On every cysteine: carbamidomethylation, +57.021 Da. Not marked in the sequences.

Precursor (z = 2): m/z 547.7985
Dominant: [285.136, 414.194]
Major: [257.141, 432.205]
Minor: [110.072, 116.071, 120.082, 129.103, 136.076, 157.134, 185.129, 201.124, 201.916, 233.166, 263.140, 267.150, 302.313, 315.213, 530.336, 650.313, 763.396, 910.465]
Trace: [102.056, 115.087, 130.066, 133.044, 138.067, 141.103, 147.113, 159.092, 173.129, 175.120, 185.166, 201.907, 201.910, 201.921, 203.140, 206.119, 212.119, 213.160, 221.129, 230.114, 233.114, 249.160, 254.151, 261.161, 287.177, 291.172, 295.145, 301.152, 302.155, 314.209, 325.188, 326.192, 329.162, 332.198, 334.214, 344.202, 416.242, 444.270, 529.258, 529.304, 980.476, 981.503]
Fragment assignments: 147.11 = y1, 650.31 = y6, 763.40 = y7, 910.47 = y8, 981.50 = y9, 185.13 = b2, 332.20 = b3, 129.10 = y1-H2O, 157.13 = a2, 120.08 = immonium F
Top candidate: LAFITNNSSK - 99%
PTMs: none
Precursor mass error: +5.2 ppm
Matched intensity: 20%
Backbone bonds with an ion: 5 of 9
Order not shown by the fragments: T5-S9

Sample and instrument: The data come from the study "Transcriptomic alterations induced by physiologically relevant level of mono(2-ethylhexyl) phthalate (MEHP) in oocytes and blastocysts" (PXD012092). Species of origin: Bos taurus. Sample conditions: material: in vitro matured oocytes (pool of 200). Digestion: trypsin. Instrument | Q Exactive.